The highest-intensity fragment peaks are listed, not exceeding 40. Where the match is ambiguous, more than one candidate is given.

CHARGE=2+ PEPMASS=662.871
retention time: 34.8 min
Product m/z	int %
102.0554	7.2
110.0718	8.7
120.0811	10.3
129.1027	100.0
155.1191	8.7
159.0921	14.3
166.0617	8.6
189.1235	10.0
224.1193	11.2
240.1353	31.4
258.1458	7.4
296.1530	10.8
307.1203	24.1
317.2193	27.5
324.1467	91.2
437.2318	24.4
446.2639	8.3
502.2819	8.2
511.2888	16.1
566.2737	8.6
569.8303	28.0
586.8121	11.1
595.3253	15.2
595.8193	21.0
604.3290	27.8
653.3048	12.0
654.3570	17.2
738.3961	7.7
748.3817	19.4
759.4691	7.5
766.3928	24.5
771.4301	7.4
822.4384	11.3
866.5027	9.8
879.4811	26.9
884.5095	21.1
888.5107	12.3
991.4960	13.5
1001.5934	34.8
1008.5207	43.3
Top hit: WHLESILEKAV
Match probability: 0.99
PTMs: none
Intensity explained: 68%
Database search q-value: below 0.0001
Source protein: Small ribosomal subunit protein uS17 (rpsQ, Q72CH1)
Explained peaks:
102.0554 immonium E
110.0718 immonium H
159.0921 immonium W
189.1235 y2
240.1353 internal EK-H2O
258.1458 internal EK
296.1530 a2
317.2193 y3
324.1467 b2
437.2318 b3
446.2639 y4
566.2737 b4
569.8303 y10++
595.3253 b10-H2O++
595.8193 b10-NH3++
604.3290 b10++
653.3048 b5
654.3570 precursor-NH3++
738.3961 a6
748.3817 b6-H2O
759.4691 y7
766.3928 b6
879.4811 b7
888.5107 y8
1001.5934 y9
1008.5207 b8

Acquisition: Organisms in this study: Nitratidesulfovibrio vulgaris str. Hildenborough and Methanococcus maripaludis S2. Sample details: material: whole cells; medium: CCMA medium, anaerobic, 37 °C; time: stationary phase. Digestion enzyme: trypsin. Acquired on Orbitrap Exploris 480 with HCD.